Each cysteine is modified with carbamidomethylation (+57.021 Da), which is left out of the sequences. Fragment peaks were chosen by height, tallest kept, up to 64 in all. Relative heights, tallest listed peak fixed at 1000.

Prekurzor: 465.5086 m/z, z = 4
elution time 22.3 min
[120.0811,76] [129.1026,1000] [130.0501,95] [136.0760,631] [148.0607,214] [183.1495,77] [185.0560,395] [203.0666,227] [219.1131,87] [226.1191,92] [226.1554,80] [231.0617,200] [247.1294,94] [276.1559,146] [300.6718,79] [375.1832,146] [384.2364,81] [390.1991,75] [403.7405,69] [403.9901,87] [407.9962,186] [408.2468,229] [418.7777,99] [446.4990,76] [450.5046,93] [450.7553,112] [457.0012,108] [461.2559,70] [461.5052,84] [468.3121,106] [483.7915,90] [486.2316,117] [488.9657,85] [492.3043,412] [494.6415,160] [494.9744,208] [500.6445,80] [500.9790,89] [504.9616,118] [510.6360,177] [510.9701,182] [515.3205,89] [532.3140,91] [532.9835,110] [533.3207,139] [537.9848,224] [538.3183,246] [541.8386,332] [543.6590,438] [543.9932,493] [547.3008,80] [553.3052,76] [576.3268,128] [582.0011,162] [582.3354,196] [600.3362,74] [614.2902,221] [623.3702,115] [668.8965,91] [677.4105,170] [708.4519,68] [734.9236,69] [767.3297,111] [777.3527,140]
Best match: DDVRQYVVRKPLNKE (firm)
Modified residues: none; Calculated mass: 1858.0061 Da; Mass error: -0.4 ppm; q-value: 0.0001; Protein: Small ribosomal subunit protein eS6 (RPS6, P62753); Precursor neutral mass: 1858.005 Da; Order not shown by the fragments: V8-K10, P11-L12
Peak labels:
* 130.0501 = y1-H2O
* 136.0760 = immonium Y
* 148.0607 = y1
* 203.0666 = a2
* 226.1554 = internal KP
* 231.0617 = b2
* 276.1559 = y2
* 300.6718 = y5(2+)
* 384.2364 = internal VRQ
* 390.1991 = y3
* 407.9962 = y13(4+)
* 408.2468 = y13(4+) 13C
* 461.2559 = prec-NH3(4+)
* 461.5052 = prec-NH3(4+) 13C
* 483.7915 = y8-NH3(2+)
* 486.2316 = b4
* 492.3043 = y8(2+)
* 510.6360 = y12(3+)
* 510.9701 = y12(3+) 13C
* 533.3207 = y9-NH3(2+)
* 541.8386 = y9(2+)
* 543.6590 = y13(3+)
* 543.9932 = y13(3+) 13C
* 547.3008 = internal VRQY
* 582.0011 = y14(3+)
* 582.3354 = y14(3+) 13C
* 600.3362 = y5
* 614.2902 = b5
* 623.3702 = y10(2+)
* 777.3527 = b6

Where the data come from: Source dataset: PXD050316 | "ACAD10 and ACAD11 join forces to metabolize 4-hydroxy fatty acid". The sample is from Homo sapiens. Sample details: material: cell lysate affinity pull-down; extract: anti-HA pull-down. The protease here was Glu-C. The fragmentation method was HCD, and the measurements were made on Orbitrap Fusion Lumos.